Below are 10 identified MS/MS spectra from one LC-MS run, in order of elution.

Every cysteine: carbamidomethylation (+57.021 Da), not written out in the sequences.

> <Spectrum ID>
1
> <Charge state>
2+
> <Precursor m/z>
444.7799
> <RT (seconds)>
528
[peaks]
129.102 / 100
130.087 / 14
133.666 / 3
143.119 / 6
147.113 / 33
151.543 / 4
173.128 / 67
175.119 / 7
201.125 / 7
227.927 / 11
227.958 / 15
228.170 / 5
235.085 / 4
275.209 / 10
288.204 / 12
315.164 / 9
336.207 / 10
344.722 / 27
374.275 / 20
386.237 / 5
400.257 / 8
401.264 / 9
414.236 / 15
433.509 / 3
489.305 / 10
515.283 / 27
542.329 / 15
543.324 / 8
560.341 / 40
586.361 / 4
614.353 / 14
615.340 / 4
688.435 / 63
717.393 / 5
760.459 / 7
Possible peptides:
1. SLKADVKK - 0.99
Mods: none | Calculated monoisotopic mass: 887.5440 Da | Precursor error: +1.4 ppm
Identified fragments: 129.102 [y1-H2O+], 173.128 [a2+], 688.435 [y6+], 560.341 [y5+], 147.113 [y1+], 515.283 [b5+], 344.722 [y6++], 374.275 [y3+], 414.236 [internal KADV], 542.329 [y5-H2O+], 130.087 [y1-NH3+], 614.353 [b6+], 336.207 [y6-NH3++], 489.305 [y4+], 275.209 [y2+], 315.164 [internal KAD], 401.264 [y7++], 400.257 [b4+], 201.125 [b2+], 228.170 [internal VK], 586.361 [a6+]

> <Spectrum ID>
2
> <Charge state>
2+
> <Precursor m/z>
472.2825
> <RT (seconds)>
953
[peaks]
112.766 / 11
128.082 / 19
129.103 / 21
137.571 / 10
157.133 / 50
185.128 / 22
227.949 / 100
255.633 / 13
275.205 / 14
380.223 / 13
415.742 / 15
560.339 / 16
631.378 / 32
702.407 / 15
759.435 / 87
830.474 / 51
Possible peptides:
1. LAGAAGLDKK - 0.99
Mods: none | Calculated monoisotopic mass: 942.5498 Da | Precursor error: +0.7 ppm
Identified fragments: 759.435 [y8+], 830.474 [y9+], 157.133 [a2+], 631.378 [y6+], 185.128 [b2+], 129.103 [y1-H2O+], 560.339 [y5+], 702.407 [y7+], 415.742 [y9++], 275.205 [y2+], 380.223 [y8++]

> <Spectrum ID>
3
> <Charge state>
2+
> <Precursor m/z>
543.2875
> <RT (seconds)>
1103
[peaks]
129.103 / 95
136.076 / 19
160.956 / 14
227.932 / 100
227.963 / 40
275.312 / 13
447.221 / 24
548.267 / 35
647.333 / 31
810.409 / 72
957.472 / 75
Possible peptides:
1. KFYVTNGEK - 0.99
Mods: none | Calculated monoisotopic mass: 1084.5553 Da | Precursor error: +4.7 ppm
Identified fragments: 129.103 [y1-H2O+], 957.472 [y8+], 810.409 [b7+], 548.267 [y5+], 647.333 [y6+], 447.221 [y4+], 136.076 [imm. Y]

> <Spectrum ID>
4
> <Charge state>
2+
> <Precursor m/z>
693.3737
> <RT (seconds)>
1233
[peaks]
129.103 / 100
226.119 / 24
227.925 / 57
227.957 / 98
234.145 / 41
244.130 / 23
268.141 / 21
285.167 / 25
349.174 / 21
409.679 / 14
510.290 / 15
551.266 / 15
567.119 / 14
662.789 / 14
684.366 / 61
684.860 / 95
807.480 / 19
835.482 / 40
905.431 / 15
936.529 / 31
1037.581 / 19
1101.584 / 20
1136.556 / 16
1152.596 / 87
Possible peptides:
1. QRPVGPSLTTDKS - 0.90
Mods: none | Calculated monoisotopic mass: 1384.7310 Da | Precursor error: +1.3 ppm
Identified fragments: 684.860 [precursor-NH3++], 1152.596 [b11+], 684.366 [precursor-H2O++], 234.145 [y2+], 835.482 [b8+], 936.529 [b9+], 285.167 [b2+], 244.130 [internal DK], 268.141 [b2-NH3+], 349.174 [y3+], 1101.584 [y11+], 1037.581 [b10+], 510.290 [b10-H2O++], 551.266 [y5+]

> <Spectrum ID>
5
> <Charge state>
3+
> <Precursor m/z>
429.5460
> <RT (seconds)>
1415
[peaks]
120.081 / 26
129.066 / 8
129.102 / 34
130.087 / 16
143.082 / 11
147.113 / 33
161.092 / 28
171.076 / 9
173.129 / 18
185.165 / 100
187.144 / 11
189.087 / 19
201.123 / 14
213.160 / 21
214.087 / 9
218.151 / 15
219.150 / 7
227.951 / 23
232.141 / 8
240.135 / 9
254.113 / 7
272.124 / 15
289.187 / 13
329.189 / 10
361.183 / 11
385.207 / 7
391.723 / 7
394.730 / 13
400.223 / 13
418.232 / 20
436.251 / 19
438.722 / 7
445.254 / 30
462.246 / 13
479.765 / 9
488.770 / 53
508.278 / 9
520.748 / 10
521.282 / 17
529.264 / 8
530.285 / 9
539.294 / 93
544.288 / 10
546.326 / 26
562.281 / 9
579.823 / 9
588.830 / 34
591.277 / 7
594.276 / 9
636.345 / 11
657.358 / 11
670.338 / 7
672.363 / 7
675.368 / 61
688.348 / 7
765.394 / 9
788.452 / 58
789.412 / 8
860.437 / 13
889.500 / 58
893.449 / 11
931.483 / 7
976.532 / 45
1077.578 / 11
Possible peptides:
1. VFM[Oxidation]QEFKEGR - 0.90
Mods: oxidation on M3 | Calculated monoisotopic mass: 1285.6125 Da | Precursor error: +2.8 ppm
Identified fragments: 120.081 [imm. F], 893.449 [y7+], 636.345 [y5+], 361.183 [y3+], 520.748 [y8++], 765.394 [y6+], 562.281 [y9-CH4SO++], 594.276 [y9++], 232.141 [y2+], 438.722 [y7-NH3++], 219.150 [a2+]

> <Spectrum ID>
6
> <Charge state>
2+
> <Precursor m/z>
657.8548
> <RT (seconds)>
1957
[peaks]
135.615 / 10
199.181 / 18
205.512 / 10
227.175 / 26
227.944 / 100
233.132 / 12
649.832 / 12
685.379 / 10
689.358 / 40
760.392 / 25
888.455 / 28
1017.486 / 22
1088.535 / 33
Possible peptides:
1. LLAEQAGSLAGER - 0.90
Mods: none | Calculated monoisotopic mass: 1313.6939 Da | Precursor error: +0.9 ppm
Identified fragments: 689.358 [y7+], 1088.535 [y11+], 888.455 [y9+], 227.175 [b2+], 760.392 [y8+], 1017.486 [y10+], 199.181 [a2+]

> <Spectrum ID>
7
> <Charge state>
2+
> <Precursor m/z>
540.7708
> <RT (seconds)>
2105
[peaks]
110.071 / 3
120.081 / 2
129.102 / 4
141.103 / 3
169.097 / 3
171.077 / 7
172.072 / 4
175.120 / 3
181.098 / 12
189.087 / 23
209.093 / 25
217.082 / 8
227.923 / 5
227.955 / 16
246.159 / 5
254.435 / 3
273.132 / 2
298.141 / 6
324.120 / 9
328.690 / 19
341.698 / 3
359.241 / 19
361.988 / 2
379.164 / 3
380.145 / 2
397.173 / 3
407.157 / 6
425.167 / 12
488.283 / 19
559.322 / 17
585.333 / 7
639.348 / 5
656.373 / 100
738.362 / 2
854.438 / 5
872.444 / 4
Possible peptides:
1. [Gln->pyro-Glu]-QPDTPAELRA - 0.99
Mods: cyclisation to pyroglutamate on the N-terminus | Calculated monoisotopic mass: 1079.5247 Da | Precursor error: +2.1 ppm
Identified fragments: 656.373 [y6+], 209.093 [b2+], 189.087 [internal DT-CO], 488.283 [y4+], 328.690 [y6++], 359.241 [y3+], 559.322 [y5+], 425.167 [b4+], 181.098 [a2+], 324.120 [b3+], 217.082 [internal DT], 298.141 [internal PAE], 407.157 [b4-H2O+], 639.348 [y6-NH3+], 246.159 [y2+], 854.438 [y8-H2O+], 872.444 [y8+], 397.173 [a4+], 169.097 [internal PA], 141.103 [internal PA-CO]

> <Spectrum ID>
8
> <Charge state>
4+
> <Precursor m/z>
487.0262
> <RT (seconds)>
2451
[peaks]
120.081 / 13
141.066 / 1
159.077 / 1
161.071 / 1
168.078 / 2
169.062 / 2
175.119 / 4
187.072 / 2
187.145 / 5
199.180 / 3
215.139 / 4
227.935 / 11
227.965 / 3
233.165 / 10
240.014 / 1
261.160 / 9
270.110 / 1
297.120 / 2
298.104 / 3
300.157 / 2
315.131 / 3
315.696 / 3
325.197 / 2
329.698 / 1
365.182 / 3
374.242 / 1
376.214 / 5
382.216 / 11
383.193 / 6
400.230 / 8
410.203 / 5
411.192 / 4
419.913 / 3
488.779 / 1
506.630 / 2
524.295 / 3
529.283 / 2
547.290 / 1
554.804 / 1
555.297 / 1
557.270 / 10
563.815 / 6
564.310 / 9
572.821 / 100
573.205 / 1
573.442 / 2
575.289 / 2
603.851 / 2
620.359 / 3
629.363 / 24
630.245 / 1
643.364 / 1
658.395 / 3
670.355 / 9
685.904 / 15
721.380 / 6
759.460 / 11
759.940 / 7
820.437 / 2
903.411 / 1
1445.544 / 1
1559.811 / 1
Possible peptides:
1. QGEIFLLPARVPHSPQR - 0.99
Mods: none | Calculated monoisotopic mass: 1944.0694 Da | Precursor error: +3.2 ppm
Identified fragments: 572.821 [y10++], 629.363 [y11++], 685.904 [y12++], 120.081 [imm. F], 382.216 [y10+++], 557.270 [b5-H2O+], 233.165 [internal IF-CO], 564.310 [y10-NH3++], 261.160 [internal IF], 670.355 [b6-H2O+], 400.230 [y3+], 563.815 [y10-H2O++], 721.380 [y6+], 410.203 [b4-H2O+], 411.192 [b4-NH3+], 175.119 [y1+], 419.913 [y11+++], 298.104 [b3-NH3+], 620.359 [y11-H2O++], 315.131 [b3+], 524.295 [y9++], 297.120 [b3-H2O+], 169.062 [b2-NH3+], 168.078 [b2-H2O+], 187.072 [internal GE], 820.437 [y7+], 300.157 [internal GEI], 575.289 [b5+], 603.851 [b11-H2O++], 506.630 [y13+++], 325.197 [internal PAR], 488.779 [y8++], 374.242 [internal IFL], 159.077 [internal GE-CO], 547.290 [a5+]

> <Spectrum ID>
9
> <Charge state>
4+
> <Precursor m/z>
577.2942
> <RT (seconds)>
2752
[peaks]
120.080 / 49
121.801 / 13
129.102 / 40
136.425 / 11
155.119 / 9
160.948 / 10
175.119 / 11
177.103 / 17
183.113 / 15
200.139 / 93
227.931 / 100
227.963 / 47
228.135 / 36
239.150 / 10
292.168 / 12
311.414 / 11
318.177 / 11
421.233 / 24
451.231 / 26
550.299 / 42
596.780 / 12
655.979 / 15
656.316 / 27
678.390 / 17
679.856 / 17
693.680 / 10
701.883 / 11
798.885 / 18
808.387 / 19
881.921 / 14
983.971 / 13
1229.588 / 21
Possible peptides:
1. NIIGFFEQKDSADYKVFER - 0.90
Mods: none | Calculated monoisotopic mass: 2305.1379 Da | Precursor error: +4.2 ppm
Identified fragments: 200.139 [a2+], 120.080 [imm. F], 550.299 [y4+], 228.135 [b2+], 656.316 [y16+++ 13C], 451.231 [y3+], 421.233 [y6++], 1229.588 [y10+], 798.885 [y13-H2O++], 678.390 [y5+], 655.979 [y16+++], 292.168 [internal YK], 175.119 [y1+], 693.680 [y17+++]

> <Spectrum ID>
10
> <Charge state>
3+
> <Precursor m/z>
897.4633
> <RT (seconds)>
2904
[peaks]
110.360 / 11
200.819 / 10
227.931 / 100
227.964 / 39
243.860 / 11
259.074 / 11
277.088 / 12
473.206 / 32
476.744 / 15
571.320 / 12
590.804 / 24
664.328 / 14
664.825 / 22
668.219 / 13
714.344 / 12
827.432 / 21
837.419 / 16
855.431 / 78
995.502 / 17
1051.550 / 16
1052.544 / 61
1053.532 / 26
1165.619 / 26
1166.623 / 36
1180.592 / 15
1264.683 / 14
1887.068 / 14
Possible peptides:
1. EQARAEGLPVEM[Oxidation]VVIGDDSAFTVLK - 0.90
Mods: oxidation on M12 | Calculated monoisotopic mass: 2689.3633 Da | Precursor error: +1.8 ppm
Identified fragments: 855.431 [b8+], 1052.544 [y10+], 1166.623 [y11+ 13C], 473.206 [internal PVEM[Oxidation]], 1165.619 [y11+], 590.804 [b11++], 664.825 [b12++ 13C], 995.502 [y9+], 1051.550 [b10+], 837.419 [b8-H2O+], 476.744 [b9++], 1180.592 [b11+], 664.328 [b12++], 1264.683 [y12+], 277.088 [internal EM[Oxidation]], 259.074 [internal EM[Oxidation]-H2O]

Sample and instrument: Organisms in this study: Mus musculus and Heterocephalus glaber. Sample details: extract: in-gel tryptic digest. The sample was digested using trypsin. These are HCD spectra acquired on Orbitrap Exploris 480.